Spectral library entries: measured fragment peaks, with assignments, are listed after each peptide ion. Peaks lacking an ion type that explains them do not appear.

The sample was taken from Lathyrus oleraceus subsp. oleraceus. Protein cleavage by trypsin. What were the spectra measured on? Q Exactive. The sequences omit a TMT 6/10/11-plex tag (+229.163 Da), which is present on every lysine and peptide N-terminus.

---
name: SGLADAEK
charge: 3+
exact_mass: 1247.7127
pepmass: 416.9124
mz_values: [159.076, 173.092, 187.071, 201.087, 230.170, 244.158, 289.207, 317.202, 346.229, 356.213, 374.223, 376.276, 459.313, 487.308, 505.319, 530.350, 558.345, 576.354, 655.361, 673.372, 691.381, 744.408]
intensity_values: [16, 5, 8, 2, 55, 6, 3, 14, 8, 2, 63, 100, 47, 93, 38, 5, 27, 16, 3, 65, 3, 3]
ann: ["internal-AD-CO", "internal-AE-CO", "internal-AD", "internal-AE", "tag ion", "y2-H2O²⁺", "a1", "b1", "a2", "b2-H2O", "b2", "y1", "a3", "b3", "y2", "a4", "b4", "y3", "b5-H2O", "b5", "y4", "b6"]
Assignment confidence: 99%

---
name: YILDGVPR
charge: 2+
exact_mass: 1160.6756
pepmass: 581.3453
mz_values: [112.087, 136.076, 158.092, 230.170, 255.145, 272.172, 365.238, 393.233, 428.262, 506.318, 543.291, 734.429, 763.456, 769.457, 791.450]
intensity_values: [4, 8, 7, 100, 32, 13, 7, 20, 42, 17, 3, 27, 6, 7, 22]
ann: ["immonium R-NH3", "immonium Y", "y1-NH3", "tag ion", "y2-NH3", "y2", "a1", "b1", "y4", "b2", "y5", "b4", "a5", "y7", "b5"]
Assignment confidence: 99%

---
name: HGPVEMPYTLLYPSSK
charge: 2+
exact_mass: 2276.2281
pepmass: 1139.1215
mz_values: [110.072, 136.075, 155.081, 169.133, 197.128, 215.139, 230.170, 233.128, 254.150, 261.123, 326.170, 339.234, 344.160, 362.171, 367.229, 376.275, 383.192, 424.250, 457.212, 463.308, 475.255, 550.340, 588.339, 592.377, 620.372, 629.383, 647.392, 721.420, 749.414, 810.455, 852.459, 880.455, 923.541, 1223.616, 1241.622, 1326.705, 1354.700, 1397.786]
intensity_values: [3, 4, 3, 5, 3, 2, 100, 9, 3, 9, 8, 24, 21, 17, 44, 15, 4, 23, 3, 15, 12, 8, 5, 23, 19, 3, 91, 16, 66, 29, 13, 42, 9, 19, 4, 3, 4, 4]
ann: ["immonium H", "immonium Y", "internal-GP", "internal-PV-CO", "internal-PV", "internal-TL", "tag ion", "internal-PY-CO", "internal-GPV", "internal-PY", "internal-PVE", "a1", "internal-PYT-H2O", "internal-PYT", "b1", "y1", "internal-GPVE", "b2", "internal-PVEM", "y2", "internal-PYTL", "y3", "internal-PYTLL", "a4", "b4", "y4-H2O", "y4", "a5", "b5", "y5", "a6", "b6", "y6", "b9-H2O", "b9", "a10", "b10", "y10"]
Assignment confidence: 99%